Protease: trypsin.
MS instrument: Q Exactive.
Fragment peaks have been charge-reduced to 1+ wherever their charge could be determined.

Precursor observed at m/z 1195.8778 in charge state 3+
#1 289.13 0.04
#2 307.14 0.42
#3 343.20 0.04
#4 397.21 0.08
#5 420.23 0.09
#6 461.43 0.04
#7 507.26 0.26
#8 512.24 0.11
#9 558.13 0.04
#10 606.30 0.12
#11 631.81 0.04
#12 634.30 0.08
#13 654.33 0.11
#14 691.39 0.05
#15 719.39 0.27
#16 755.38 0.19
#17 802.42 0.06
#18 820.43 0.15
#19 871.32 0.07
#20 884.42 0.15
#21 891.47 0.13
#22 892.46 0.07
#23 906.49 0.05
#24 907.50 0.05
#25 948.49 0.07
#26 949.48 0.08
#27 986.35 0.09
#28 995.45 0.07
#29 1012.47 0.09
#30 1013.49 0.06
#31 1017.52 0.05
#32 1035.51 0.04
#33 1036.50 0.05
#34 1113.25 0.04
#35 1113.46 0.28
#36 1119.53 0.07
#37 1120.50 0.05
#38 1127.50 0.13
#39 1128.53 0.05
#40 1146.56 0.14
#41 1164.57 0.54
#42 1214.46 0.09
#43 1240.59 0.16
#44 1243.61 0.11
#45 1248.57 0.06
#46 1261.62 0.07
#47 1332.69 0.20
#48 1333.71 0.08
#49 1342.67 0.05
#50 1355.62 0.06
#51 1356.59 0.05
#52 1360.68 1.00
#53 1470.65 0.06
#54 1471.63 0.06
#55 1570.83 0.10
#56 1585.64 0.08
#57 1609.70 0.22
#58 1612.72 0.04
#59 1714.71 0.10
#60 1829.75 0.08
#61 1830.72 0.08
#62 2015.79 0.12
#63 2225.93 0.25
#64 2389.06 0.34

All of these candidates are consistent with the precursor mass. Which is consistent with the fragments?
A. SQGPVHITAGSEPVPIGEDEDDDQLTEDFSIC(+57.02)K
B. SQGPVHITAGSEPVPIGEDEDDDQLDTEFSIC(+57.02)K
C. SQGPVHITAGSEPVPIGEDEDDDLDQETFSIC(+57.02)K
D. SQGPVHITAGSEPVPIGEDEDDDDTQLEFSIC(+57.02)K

Option C. Counting the matched b and y ions gives 23 for A, 24 for B, 27 for C and 23 for D.

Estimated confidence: confident, 99%
Assigned peaks:
ion	m/z
b(14)	1360.68
b(12)	1164.57
y(2)	307.14
y(19)++	1113.46
b(7)	719.39
y(4)	507.26
y(19)	2225.93
a(14)	1332.69
y(6)	755.38
y(10)	1240.59
b(8)	820.43
y(7)	884.42
b(12)-H2O	1146.56
b(9)	891.47
y(9)	1127.50
b(6)	606.30
y(17)	2015.79
b(13)-H2O	1243.61
y(5)	654.33
int PIGED	512.24
y(14)	1714.71
b(16)	1570.83
y(8)	1012.47
y(3)	420.23
int PIGE	397.21
y(13)	1585.64
y(15)	1829.75
y(8)-NH3	995.45
b(10)	948.49
b(13)	1261.62
y(12)	1470.65
b(8)-H2O	802.42
y(11)	1355.62
b(14)-H2O	1342.67
a(7)	691.39
b(11)-H2O	1017.52
int ITAG	343.20
b(11)	1035.51
y(2)-H2O	289.13